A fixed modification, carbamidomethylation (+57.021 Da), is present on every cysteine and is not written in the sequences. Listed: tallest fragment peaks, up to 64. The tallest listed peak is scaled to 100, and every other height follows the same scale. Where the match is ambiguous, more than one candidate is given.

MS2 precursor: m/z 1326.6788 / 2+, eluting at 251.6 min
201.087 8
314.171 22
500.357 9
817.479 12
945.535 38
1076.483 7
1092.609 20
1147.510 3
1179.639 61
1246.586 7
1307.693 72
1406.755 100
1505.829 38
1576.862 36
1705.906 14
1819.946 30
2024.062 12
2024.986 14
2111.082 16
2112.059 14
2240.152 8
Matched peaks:
  500.36 y4
  817.48 y7 +TTD
  945.54 y9 +GA
  1092.61 y10 +F
  1179.64 y11 +S
  1307.69 y12 +Q
  1406.76 y13 +V
  1505.83 y14 +V
  1576.86 y15 +A
  1705.91 y16 +E
  1819.95 y17 +N
  2024.06 y19 +GF
  2111.08 y20 +S
  2240.15 y21 +E
  201.09 b2 +AE
  314.17 b3 +L
  1076.48 b10
  1147.51 b11 +A
  1246.59 b12 +V
Sequence: AELVESGFNEAVVQSFGATTDLLVR (near certain, 98%)
Mods: none; Formula: C117H186N30O40; Share of listed intensity explained: 95%; Bonds covered: 16 of 24; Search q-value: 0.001; Organism: Pseudomonas putida; Measured neutral mass: 2651.343 Da; Residues the ladder does not order: A1-E2, G7-F8, G17-A18, T19-D21, L22-R25

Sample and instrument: The sample was taken from Pseudomonas putida KT2440. Conditions of this sample: strain: PaW85 (KT2440 isogenic); material: whole cells; genotype: rluA deletion; medium: M9 glucose + casamino acids; time: mid-log phase. Proteolysis was carried out with trypsin. Acquisition instrument: LTQ Orbitrap XL.